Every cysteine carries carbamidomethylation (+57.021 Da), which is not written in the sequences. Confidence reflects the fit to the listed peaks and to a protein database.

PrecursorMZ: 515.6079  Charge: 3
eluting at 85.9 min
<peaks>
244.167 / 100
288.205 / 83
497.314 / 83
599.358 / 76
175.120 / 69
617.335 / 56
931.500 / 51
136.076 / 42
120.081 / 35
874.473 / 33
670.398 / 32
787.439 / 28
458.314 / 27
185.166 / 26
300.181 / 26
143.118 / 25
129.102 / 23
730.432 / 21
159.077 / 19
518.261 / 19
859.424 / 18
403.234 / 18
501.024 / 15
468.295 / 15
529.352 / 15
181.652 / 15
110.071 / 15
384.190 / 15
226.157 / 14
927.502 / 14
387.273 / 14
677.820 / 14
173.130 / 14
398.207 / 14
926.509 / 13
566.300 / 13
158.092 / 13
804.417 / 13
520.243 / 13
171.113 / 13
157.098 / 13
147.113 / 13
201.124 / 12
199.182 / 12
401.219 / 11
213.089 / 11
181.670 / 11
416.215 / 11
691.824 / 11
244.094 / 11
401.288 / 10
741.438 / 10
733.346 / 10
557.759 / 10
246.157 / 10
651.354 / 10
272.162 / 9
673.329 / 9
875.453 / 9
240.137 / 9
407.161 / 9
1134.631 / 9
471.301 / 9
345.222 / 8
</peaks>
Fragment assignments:
- y2, 288.21
- y5, 599.36
- y1, 175.12
- immonium Y, 136.08
- y6, 670.40
- y5 2+, 300.18
- a2, 159.08
- y3, 387.27
- y9, 926.51
- y1-NH3, 158.09
- b5, 520.24
- b3, 244.09
- y7, 741.44
- b7, 733.35
- internal AAP, 240.14
- b4, 407.16
ID: DAGYLVNAAAPDVIR (firm)
Molecular formula: C68H109N19O22; Explained intensity: 32%; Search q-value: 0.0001; Observed mass: 1543.802 Da

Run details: Sample species: Mycobacterium tuberculosis H37Rv. Digestion of the proteins employed trypsin. Measurements were performed with Orbitrap Eclipse as the instrument.